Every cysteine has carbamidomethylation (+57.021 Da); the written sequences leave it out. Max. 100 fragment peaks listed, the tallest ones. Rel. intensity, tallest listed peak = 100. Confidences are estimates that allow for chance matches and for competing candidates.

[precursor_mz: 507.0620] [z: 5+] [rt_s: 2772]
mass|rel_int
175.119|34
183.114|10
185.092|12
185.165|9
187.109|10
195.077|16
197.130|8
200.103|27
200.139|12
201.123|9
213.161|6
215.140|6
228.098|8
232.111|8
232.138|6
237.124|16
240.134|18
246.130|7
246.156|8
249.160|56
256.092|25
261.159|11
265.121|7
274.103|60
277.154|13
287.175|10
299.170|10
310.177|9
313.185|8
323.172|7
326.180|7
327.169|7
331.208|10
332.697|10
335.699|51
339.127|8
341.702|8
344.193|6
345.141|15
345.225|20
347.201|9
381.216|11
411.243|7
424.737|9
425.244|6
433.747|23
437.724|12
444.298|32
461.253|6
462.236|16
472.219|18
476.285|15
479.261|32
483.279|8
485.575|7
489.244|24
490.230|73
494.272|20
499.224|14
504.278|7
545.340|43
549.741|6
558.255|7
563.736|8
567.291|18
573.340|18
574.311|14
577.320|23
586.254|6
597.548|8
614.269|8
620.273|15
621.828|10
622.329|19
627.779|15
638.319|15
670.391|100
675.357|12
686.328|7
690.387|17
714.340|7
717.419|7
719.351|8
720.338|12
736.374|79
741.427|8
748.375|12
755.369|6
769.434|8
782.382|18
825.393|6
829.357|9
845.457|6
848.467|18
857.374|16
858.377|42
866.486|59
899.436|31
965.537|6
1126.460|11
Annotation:
y1+ +R 175.119
y2+ +A 246.156
y3+ +V 345.225
y4+ +V 444.298
y5+ +T 545.340
y6++ +H 341.702
y7+ +S 769.434
y8+ +P 866.486
y8++ 433.747
y9+ +V 965.537
y9++ 483.279
y19+++ 736.374
b6+ 714.340
b10++ 627.779
y6-H2O++ 332.697
y8-H2O+ 848.467
y8-H2O++ 424.737
y11-NH3++ 574.311
int AQV 299.170
int LAQ 313.185
int PVD(-18.01)EY 586.254
Rank 1: KPVD(-18.01)EYKDCHLAQVPSHTVVAR, 0.50; alternatively KPVDEYKD(-18.01)CHLAQVPSHTVVAR, 0.20; alternatively KPVDE(-18.01)YKDCHLAQVPSHTVVAR, 0.10
Positional isomers that this scan does not fully resolve.
Neutral mass: 2530.274 Da

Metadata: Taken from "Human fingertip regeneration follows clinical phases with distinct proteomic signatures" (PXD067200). The sample analysed here came from Homo sapiens. Experimental condition: material: wound fluid; clinical group: fingertip amputation wound; treatment: silicone finger cap. Digestion protease: trypsin. What were the spectra measured on? Q Exactive HF.